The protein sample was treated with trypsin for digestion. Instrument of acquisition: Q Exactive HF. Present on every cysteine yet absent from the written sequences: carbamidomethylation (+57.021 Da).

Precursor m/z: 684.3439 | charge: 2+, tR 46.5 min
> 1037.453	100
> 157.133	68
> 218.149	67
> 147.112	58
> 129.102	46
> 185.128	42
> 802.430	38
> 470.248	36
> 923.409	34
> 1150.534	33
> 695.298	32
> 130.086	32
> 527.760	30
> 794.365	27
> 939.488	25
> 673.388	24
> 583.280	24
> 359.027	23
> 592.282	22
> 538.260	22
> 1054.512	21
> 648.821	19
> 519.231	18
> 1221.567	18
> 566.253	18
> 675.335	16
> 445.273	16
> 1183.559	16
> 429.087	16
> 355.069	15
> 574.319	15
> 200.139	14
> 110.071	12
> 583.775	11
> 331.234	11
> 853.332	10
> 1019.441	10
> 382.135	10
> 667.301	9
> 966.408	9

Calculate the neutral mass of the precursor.
With 1.00728 as the proton mass, (m/z − 1.00728) × 2 = 1366.673 Da.

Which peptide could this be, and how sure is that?
ALEDHEVENIAK [confident]

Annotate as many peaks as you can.
147.112  y1 +K
218.149  y2 +A
331.234  y3 +I
445.273  y4 +N
574.319  y5 +E
673.388  y6 +V
802.430  y7 +E
939.488  y8 +H
470.248  y8++
1054.512  y9 +D
527.760  y9++
1183.559  y10 +E
592.282  y10++
648.821  y11++ +L
185.128  b2 +AL
566.253  b5 +EDH
695.298  b6 +E
794.365  b7 +V
923.409  b8 +E
1037.453  b9 +N
519.231  b9++
1150.534  b10 +I
1221.567  b11 +A
129.102  y1-H2O
130.086  y1-NH3
200.139  y2-H2O
583.280  y10-H2O++
583.775  y10-NH3++
1019.441  b9-H2O
157.133  a2
538.260  a5
667.301  a6
675.335  parent-H2O++
382.135  int(EDH)
110.071  imm. H

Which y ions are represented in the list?
y1, y2, y3, y4, y5, y6, y7, y8, y9, y10 and y11.